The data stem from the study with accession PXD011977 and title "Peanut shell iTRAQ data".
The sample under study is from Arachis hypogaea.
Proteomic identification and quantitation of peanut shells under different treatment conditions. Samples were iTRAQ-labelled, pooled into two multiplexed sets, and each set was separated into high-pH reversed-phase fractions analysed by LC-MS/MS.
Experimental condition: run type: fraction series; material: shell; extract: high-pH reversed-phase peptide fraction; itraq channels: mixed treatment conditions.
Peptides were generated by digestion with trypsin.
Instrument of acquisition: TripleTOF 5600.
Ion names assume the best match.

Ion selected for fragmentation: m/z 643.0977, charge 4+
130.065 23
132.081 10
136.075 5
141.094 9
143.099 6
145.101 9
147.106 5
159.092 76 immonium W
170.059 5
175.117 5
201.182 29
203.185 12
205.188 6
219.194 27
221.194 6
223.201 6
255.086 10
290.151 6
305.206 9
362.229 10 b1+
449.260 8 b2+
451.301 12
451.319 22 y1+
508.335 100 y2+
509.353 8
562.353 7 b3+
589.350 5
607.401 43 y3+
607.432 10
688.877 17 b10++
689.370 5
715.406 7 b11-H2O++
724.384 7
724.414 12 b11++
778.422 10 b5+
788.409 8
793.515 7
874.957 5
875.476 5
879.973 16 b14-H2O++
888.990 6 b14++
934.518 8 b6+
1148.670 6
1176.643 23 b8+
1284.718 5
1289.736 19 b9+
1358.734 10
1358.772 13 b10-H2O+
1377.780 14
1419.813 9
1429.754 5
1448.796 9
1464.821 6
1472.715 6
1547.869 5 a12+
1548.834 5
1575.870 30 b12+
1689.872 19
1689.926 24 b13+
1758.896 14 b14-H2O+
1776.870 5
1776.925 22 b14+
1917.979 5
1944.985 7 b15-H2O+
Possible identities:
1. [+304.2054]-GSITDRIEISAQNSWVGK[+304.2054] (prob. 99%)
Molecular formula: C98[13C]14H185N31[15N]2O35
Calculated monoisotopic mass: 2568.4121 Da
Cleavages seen: 15 of 17
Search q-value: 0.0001
Neutral mass: 2568.362 Da